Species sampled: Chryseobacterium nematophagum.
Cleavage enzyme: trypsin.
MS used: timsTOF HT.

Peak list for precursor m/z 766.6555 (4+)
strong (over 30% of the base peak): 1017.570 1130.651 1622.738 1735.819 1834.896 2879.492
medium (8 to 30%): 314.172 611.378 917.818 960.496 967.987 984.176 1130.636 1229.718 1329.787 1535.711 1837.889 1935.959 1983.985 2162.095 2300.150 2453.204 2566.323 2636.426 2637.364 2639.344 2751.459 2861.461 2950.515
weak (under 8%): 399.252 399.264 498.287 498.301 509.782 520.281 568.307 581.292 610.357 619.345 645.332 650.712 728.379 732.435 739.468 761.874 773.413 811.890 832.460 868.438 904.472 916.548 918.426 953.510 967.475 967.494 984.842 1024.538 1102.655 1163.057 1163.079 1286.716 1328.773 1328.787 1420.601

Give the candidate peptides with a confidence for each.
LAEIALKYDIVVISDEVYREYVYDGK
Certainty: almost certain, 99%

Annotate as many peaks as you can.
y15 1834.896, y13 1622.738, y14 1735.819, y24 2879.492, b9 1017.570, b10 1130.651, y25 2950.515, y25^3 984.176, b11 1229.718, y12 1535.711, y22 2637.364, y24-18 2861.461, b6 611.378, y20 2453.204, y18 2162.095, b12+i 1329.787, b3 314.172, y24^3 960.496, y21 2566.323, b12 1328.787, a10 1102.655, y16^2 967.475, b5 498.287, y19^2 1163.057, internal-LKYD 520.281, y5 581.292, y16^3 645.332, b7 739.468, internal-VVIS 399.264

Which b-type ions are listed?
b3, b5, b6, b7, b9, b10, b11 and b12.